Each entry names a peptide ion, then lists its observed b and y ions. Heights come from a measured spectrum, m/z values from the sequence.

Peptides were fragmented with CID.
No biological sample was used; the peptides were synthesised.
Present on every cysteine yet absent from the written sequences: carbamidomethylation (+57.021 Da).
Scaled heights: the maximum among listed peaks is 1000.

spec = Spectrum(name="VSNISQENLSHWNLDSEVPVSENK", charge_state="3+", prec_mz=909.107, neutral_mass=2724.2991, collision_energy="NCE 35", peaks=[(261.156, 9, "y2"), (288.653, 1, "y5++"), (301.151, 30, "b3"), (337.179, 7, "y6++"), (386.714, 53, "y7++"), (390.198, 9, "y3"), (414.235, 53, "b4"), (451.235, 2, "y8++"), (477.230, 87, "y4"), (494.751, 5, "y9++"), (501.267, 10, "b5"), (552.264, 5, "y10++"), (576.299, 14, "y5"), (605.297, 13, "b11++"), (608.806, 7, "y11++"), (629.325, 29, "b6"), (673.352, 1000, "y6"), (698.336, 23, "b12++"), (755.358, 147, "b13++"), (758.368, 52, "b7"), (758.868, 52, "y13++"), (772.420, 220, "y7"), (811.900, 179, "b14++"), (827.397, 92, "y14++"), (869.413, 276, "b15++"), (870.913, 99, "y15++"), (872.411, 29, "b8"), (901.463, 45, "y8"), (912.929, 8, "b16++"), (927.455, 24, "y16++"), (977.451, 371, "b17++"), (984.477, 135, "y17++"), (985.495, 61, "b9"), (988.495, 207, "y9"), (1048.998, 135, "y18++"), (1072.527, 17, "b10"), (1075.511, 30, "b19++"), (1103.521, 292, "y10"), (1113.027, 129, "y19++"), (1125.045, 122, "b20++"), (1168.561, 22, "b21++"), (1209.586, 44, "b11"), (1213.085, 132, "y21++"), (1216.606, 109, "y11"), (1270.107, 110, "y22++"), (1313.623, 65, "y23++"), (1330.649, 26, "y12"), (1395.665, 18, "b12"), (1509.708, 18, "b13"), (1516.728, 5, "y13"), (1622.792, 22, "b14"), (1653.787, 4, "y14"), (1737.819, 2, "b15"), (1824.851, 1, "b16"), (1853.903, 1, "y16"), (1953.894, 2, "b17")])

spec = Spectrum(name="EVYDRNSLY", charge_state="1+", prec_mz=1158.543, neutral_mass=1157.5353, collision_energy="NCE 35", peaks=[(382.197, 3, "y3"), (392.182, 4, "b3"), (496.240, 2, "y4"), (507.209, 12, "b4"), (652.341, 1000, "y5"), (663.310, 76, "b5"), (767.368, 34, "y6"), (777.353, 49, "b6"), (864.385, 67, "b7"), (930.432, 36, "y7"), (977.469, 330, "b8"), (1029.500, 424, "y8")])

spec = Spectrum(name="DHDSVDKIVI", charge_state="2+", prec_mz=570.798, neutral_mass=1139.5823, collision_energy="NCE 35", peaks=[(231.170, 64, "y2"), (253.093, 80, "b2"), (294.192, 2, "y5++"), (335.127, 1, "b6++"), (344.254, 5, "y3"), (368.120, 33, "b3"), (387.242, 2, "y7++"), (399.175, 20, "b7++"), (455.717, 157, "b8++"), (472.349, 16, "y4"), (505.251, 1000, "b9++"), (513.285, 72, "y9++"), (554.221, 62, "b5"), (587.376, 21, "y5"), (669.247, 52, "b6"), (686.445, 16, "y6"), (773.477, 31, "y7"), (797.342, 91, "b7"), (888.504, 67, "y8"), (910.427, 152, "b8"), (1009.495, 66, "b9")])

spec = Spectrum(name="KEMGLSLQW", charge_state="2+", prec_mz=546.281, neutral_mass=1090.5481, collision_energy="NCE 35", peaks=[(205.097, 428, "y1"), (258.145, 21, "b2"), (280.149, 13, "b5++"), (333.156, 202, "y2"), (380.207, 18, "b7++"), (389.185, 89, "b3"), (444.236, 483, "b8++"), (446.207, 95, "b4"), (446.240, 95, "y3"), (533.272, 470, "y4"), (559.291, 947, "b5"), (646.323, 135, "b6"), (646.356, 135, "y5"), (703.377, 54, "y6"), (759.407, 270, "b7"), (834.418, 48, "y7"), (887.466, 1000, "b8"), (963.460, 5, "y8")])

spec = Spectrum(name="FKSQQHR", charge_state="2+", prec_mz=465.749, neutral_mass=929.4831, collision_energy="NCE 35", peaks=[(175.119, 149, "y1"), (246.134, 19, "b4++"), (276.171, 231, "b2"), (310.164, 30, "b5++"), (312.178, 107, "y2"), (328.167, 52, "y5++"), (363.203, 77, "b3"), (392.215, 234, "y6++"), (440.236, 138, "y3"), (491.261, 27, "b4"), (568.295, 140, "y4"), (619.320, 36, "b5"), (655.327, 1000, "y5"), (756.379, 136, "b6"), (783.422, 356, "y6")])

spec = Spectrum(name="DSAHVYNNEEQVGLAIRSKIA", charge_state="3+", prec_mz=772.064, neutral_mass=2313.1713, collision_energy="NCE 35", peaks=[(274.103, 3, "b3"), (287.687, 3, "y5++"), (331.234, 7, "y3"), (337.151, 5, "b6++"), (344.229, 4, "y6++"), (379.748, 27, "y7++"), (394.172, 17, "b7++"), (411.162, 176, "b4"), (418.266, 20, "y4"), (436.290, 17, "y8++"), (451.194, 16, "b8++"), (464.801, 99, "y9++"), (510.231, 244, "b5"), (514.335, 60, "y10++"), (515.715, 88, "b9++"), (574.367, 118, "y5"), (578.364, 38, "y11++"), (580.236, 124, "b10++"), (642.885, 69, "y12++"), (644.265, 183, "b11++"), (673.294, 128, "b6"), (687.451, 226, "y6"), (693.800, 178, "b12++"), (707.407, 39, "y13++"), (722.310, 112, "b13++"), (758.488, 277, "y7"), (764.428, 30, "y14++"), (778.852, 25, "b14++"), (787.337, 74, "b7"), (814.371, 89, "b15++"), (821.450, 138, "y15++"), (870.913, 22, "b16++"), (871.572, 128, "y8"), (901.380, 68, "b8"), (902.981, 1000, "y16++"), (928.594, 627, "y9"), (948.964, 137, "b17++"), (952.515, 543, "y17++"), (992.480, 104, "b18++"), (1021.045, 102, "y18++"), (1027.662, 159, "y10"), (1030.422, 160, "b9"), (1056.527, 525, "b19++"), (1056.563, 525, "y19++"), (1113.069, 12, "b20++"), (1155.721, 52, "y11"), (1159.465, 123, "b10"), (1284.763, 23, "y12"), (1287.524, 111, "b11"), (1386.592, 53, "b12"), (1413.806, 1, "y13"), (1443.614, 18, "b13"), (1556.698, 10, "b14"), (1627.735, 7, "b15"), (1740.819, 2, "b16"), (1804.955, 1, "y16")])

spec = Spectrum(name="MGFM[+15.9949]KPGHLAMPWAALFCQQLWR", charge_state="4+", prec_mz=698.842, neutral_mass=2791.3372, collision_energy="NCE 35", peaks=[(306.138, 3, "b5++"), (336.138, 9, "b3"), (339.167, 2, "b9+++"), (354.664, 3, "b6++"), (361.198, 400, "y2"), (365.703, 29, "y5++"), (383.175, 24, "b7++"), (406.526, 3, "b11+++"), (438.877, 15, "b12+++"), (445.719, 43, "y6++"), (451.704, 6, "b8++"), (474.282, 204, "y3"), (483.173, 7, "b4"), (500.903, 23, "b13+++"), (508.246, 10, "b9++"), (519.253, 234, "y7++"), (524.582, 169, "b14+++"), (543.765, 45, "b10++"), (548.261, 265, "b15+++"), (575.795, 46, "y8++"), (585.956, 302, "b16+++"), (602.341, 166, "y4"), (609.285, 44, "b11++"), (611.268, 58, "b5"), (611.313, 58, "y9++"), (657.811, 67, "b12++"), (676.675, 99, "y16+++"), (708.321, 11, "b6"), (730.399, 219, "y5"), (750.851, 57, "b13++"), (765.342, 109, "b7"), (770.731, 9, "y19+++"), (786.370, 281, "b14++"), (788.398, 46, "y12++"), (819.743, 34, "y20+++"), (821.888, 1000, "b15++"), (853.918, 13, "y13++"), (873.416, 601, "b22+++"), (878.430, 886, "b16++"), (887.773, 38, "y22+++"), (889.437, 8, "y14++"), (890.430, 302, "y6"), (902.401, 11, "b8"), (951.964, 287, "b17++"), (1014.508, 6, "y16++"), (1031.980, 62, "b18++"), (1037.499, 219, "y7"), (1086.522, 10, "b10"), (1091.546, 2, "y18++"), (1096.009, 26, "b19++"), (1150.583, 15, "y8"), (1155.593, 2, "y19++"), (1160.038, 93, "b20++"), (1216.580, 65, "b21++"), (1217.563, 77, "b11"), (1221.620, 9, "y9"), (1229.111, 1, "y20++"), (1292.657, 4, "y10"), (1302.645, 2, "y21++"), (1309.620, 3, "b22++"), (1314.616, 2, "b12")])

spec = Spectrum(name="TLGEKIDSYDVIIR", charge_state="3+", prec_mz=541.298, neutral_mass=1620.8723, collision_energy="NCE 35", peaks=[(175.119, 4, "y1"), (201.147, 1, "y3++"), (215.139, 71, "b2"), (250.681, 8, "y4++"), (265.153, 1, "b5++"), (272.160, 3, "b3"), (288.203, 27, "y2"), (308.195, 7, "y5++"), (379.208, 5, "b7++"), (389.727, 11, "y6++"), (401.203, 93, "b4"), (401.287, 93, "y3"), (422.724, 6, "b8++"), (433.243, 7, "y7++"), (490.756, 34, "y8++"), (500.355, 45, "y4"), (504.256, 37, "b9++"), (529.298, 20, "b5"), (561.769, 46, "b10++"), (611.304, 52, "b11++"), (611.346, 52, "y10++"), (615.382, 80, "y5"), (642.382, 7, "b6"), (667.846, 17, "b12++"), (675.867, 10, "y11++"), (704.378, 1000, "y12++"), (724.388, 8, "b13++"), (757.409, 7, "b7"), (760.920, 10, "y13++"), (778.446, 5, "y6"), (844.441, 14, "b8"), (865.478, 5, "y7"), (980.505, 3, "y8"), (1007.504, 9, "b9"), (1093.589, 1, "y9"), (1122.531, 10, "b10"), (1221.600, 4, "b11"), (1221.684, 4, "y10"), (1334.684, 1, "b12")])

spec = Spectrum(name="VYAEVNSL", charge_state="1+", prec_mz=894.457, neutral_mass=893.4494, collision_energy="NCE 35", peaks=[(263.139, 31, "b2"), (333.177, 33, "y3"), (334.176, 35, "b3"), (432.245, 101, "y4"), (463.219, 482, "b4"), (561.288, 115, "y5"), (562.287, 806, "b5"), (632.325, 247, "y6"), (676.330, 506, "b6"), (763.362, 1000, "b7"), (795.388, 31, "y7")])

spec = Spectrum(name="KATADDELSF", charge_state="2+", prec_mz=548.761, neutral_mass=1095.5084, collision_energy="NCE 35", peaks=[(166.086, 215, "y1"), (200.139, 9, "b2"), (244.129, 1, "b5++"), (253.118, 468, "y2"), (301.187, 15, "b3"), (366.164, 42, "b7++"), (366.202, 42, "y3"), (372.224, 26, "b4"), (422.706, 21, "b8++"), (466.222, 316, "b9++"), (487.251, 50, "b5"), (495.245, 22, "y4"), (602.278, 32, "b6"), (610.272, 25, "y5"), (725.299, 21, "y6"), (731.321, 120, "b7"), (796.336, 22, "y7"), (844.405, 978, "b8"), (897.384, 21, "y8"), (931.437, 1000, "b9"), (968.421, 2, "y9")])

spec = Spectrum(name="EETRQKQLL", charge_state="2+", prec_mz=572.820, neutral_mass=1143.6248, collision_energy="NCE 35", peaks=[(245.186, 246, "y2"), (251.173, 1, "y4++"), (259.092, 46, "b2"), (315.203, 2, "y5++"), (322.654, 11, "b5++"), (360.140, 21, "b3"), (373.245, 112, "y3"), (386.701, 120, "b6++"), (393.253, 31, "y6++"), (443.777, 1000, "y7++"), (450.730, 840, "b7++"), (501.340, 107, "y4"), (507.272, 992, "b8++"), (508.298, 392, "y8++"), (516.241, 491, "b4"), (629.398, 45, "y5"), (644.300, 255, "b5"), (772.395, 964, "b6"), (785.499, 53, "y6"), (886.547, 133, "y7"), (900.453, 362, "b7"), (1013.537, 12, "b8"), (1015.589, 5, "y8")])

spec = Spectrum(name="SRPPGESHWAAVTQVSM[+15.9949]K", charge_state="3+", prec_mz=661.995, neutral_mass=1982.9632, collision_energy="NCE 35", peaks=[(244.140, 92, "b2"), (248.137, 8, "b5++"), (294.148, 45, "y2"), (312.659, 21, "b6++"), (341.193, 50, "b3"), (355.181, 53, "y6++"), (356.175, 34, "b7++"), (381.180, 176, "y3"), (404.715, 28, "y7++"), (424.704, 226, "b8++"), (438.246, 35, "b4"), (440.234, 45, "y8++"), (475.752, 12, "y9++"), (480.249, 133, "y4"), (495.267, 80, "b5"), (517.744, 697, "b9++"), (553.262, 1000, "b10++"), (568.792, 138, "y10++"), (588.781, 864, "b11++"), (608.307, 282, "y5"), (624.310, 640, "b6"), (637.322, 258, "y11++"), (638.315, 705, "b12++"), (680.838, 289, "y12++"), (688.839, 144, "b13++"), (709.355, 406, "y6"), (711.342, 159, "b7"), (745.359, 101, "y13++"), (752.868, 234, "b14++"), (773.870, 64, "y14++"), (802.402, 258, "b15++"), (808.423, 274, "y7"), (822.396, 74, "y15++"), (845.918, 135, "b16++"), (848.401, 378, "b8"), (870.922, 368, "y16++"), (879.460, 585, "y8"), (919.436, 269, "b17++"), (948.973, 42, "y17++"), (950.498, 455, "y9"), (1034.480, 34, "b9"), (1105.517, 9, "b10"), (1136.577, 208, "y10"), (1176.554, 50, "b11"), (1275.623, 14, "b12"), (1376.671, 2, "b13")])

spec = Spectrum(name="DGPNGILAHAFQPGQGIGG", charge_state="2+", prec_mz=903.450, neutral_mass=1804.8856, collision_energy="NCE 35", peaks=[(270.108, 1, "b3"), (303.166, 3, "y4"), (384.151, 3, "b4"), (431.225, 9, "y5"), (438.222, 1, "b9++"), (441.173, 1, "b5"), (473.741, 1, "b10++"), (488.246, 9, "y6"), (547.275, 2, "b11++"), (554.257, 11, "b6"), (570.283, 2, "y12++"), (585.299, 751, "y7"), (611.304, 4, "b12++"), (659.831, 2, "b13++"), (667.341, 12, "b7"), (683.367, 1, "y14++"), (688.341, 4, "b14++"), (711.878, 1, "y15++"), (713.358, 76, "y8"), (738.378, 19, "b8"), (752.371, 90, "b15++"), (780.881, 126, "b16++"), (817.426, 19, "y17++"), (837.423, 445, "b17++"), (845.937, 25, "y18++"), (860.426, 11, "y9"), (865.934, 100, "b18++"), (875.437, 26, "b9"), (931.463, 8, "y10"), (946.474, 26, "b10"), (1068.522, 28, "y11"), (1093.542, 149, "b11"), (1139.559, 30, "y12"), (1221.601, 1000, "b12"), (1252.643, 36, "y13"), (1318.654, 10, "b13"), (1365.727, 3, "y14"), (1375.675, 13, "b14"), (1422.749, 7, "y15"), (1503.734, 27, "b15"), (1536.792, 1, "y16"), (1560.755, 2, "b16")])

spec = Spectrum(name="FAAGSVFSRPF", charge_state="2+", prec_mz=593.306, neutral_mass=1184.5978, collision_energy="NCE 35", peaks=[(166.086, 1, "y1"), (219.113, 128, "b2"), (263.139, 486, "y2"), (290.150, 65, "b3"), (327.174, 4, "y5++"), (347.171, 40, "b4"), (376.708, 2, "y6++"), (419.240, 172, "y3"), (420.224, 35, "y7++"), (434.203, 81, "b5"), (448.735, 12, "y8++"), (462.240, 69, "b9++"), (484.253, 82, "y9++"), (506.272, 337, "y4"), (510.767, 65, "b10++"), (519.772, 20, "y10++"), (533.272, 192, "b6"), (653.341, 1000, "y5"), (680.340, 77, "b7"), (752.409, 338, "y6"), (767.372, 53, "b8"), (839.441, 143, "y7"), (896.462, 263, "y8"), (923.473, 916, "b9"), (967.500, 346, "y9"), (1020.526, 24, "b10"), (1038.537, 19, "y10")])